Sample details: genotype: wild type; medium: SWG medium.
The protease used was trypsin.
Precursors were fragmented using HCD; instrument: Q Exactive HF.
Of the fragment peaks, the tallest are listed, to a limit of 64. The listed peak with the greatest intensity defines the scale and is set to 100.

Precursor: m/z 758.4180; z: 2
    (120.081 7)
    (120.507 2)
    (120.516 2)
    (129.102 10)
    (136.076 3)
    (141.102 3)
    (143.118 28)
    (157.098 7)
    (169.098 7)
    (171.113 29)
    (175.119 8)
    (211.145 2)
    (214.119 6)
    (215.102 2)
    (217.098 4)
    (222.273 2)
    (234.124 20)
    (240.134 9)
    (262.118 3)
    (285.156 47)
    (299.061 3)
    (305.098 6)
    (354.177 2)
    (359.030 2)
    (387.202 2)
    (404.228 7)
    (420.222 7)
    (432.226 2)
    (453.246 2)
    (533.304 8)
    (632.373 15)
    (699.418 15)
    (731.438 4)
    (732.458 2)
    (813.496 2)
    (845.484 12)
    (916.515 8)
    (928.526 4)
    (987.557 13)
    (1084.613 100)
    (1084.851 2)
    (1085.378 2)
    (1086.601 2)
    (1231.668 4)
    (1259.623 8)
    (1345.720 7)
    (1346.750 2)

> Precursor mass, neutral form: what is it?
Subtract 1.00728 from the m/z and multiply the result by 2: 1514.821 Da.

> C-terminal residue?
Arginine (R)

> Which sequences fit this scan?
{"AVNFPAANVVLSASR": "confident"}

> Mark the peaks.
175.119 y(1); 420.222 y(4); 533.304 y(5); 632.373 y(6); 731.438 y(7); 845.484 y(8); 916.515 y(9); 987.557 y(10); 1084.613 y(11); 1231.668 y(12); 1345.720 y(13); 171.113 b(2); 285.156 b(3); 432.226 b(4); 143.118 a(2); 404.228 a(4); 141.102 internal PA-CO; 169.098 internal PA; 214.119 internal VN; 234.124 internal NF-CO; 240.134 internal PAA; 262.118 internal NF; 354.177 internal PAAN; 387.202 internal FPAA; 453.246 internal PAANV; 120.081 F immonium

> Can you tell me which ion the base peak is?
m/z: 1084.613 | Ion: y(11) | Description: the last 11 residues (PAANVVLSASR), charge 1+

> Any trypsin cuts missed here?
No.

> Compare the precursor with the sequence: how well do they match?
Error in ppm: +0.6 (calculated m/z 758.4175).

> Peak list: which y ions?
y1, y4, y5, y6, y7, y8, y9, y10, y11, y12 and y13.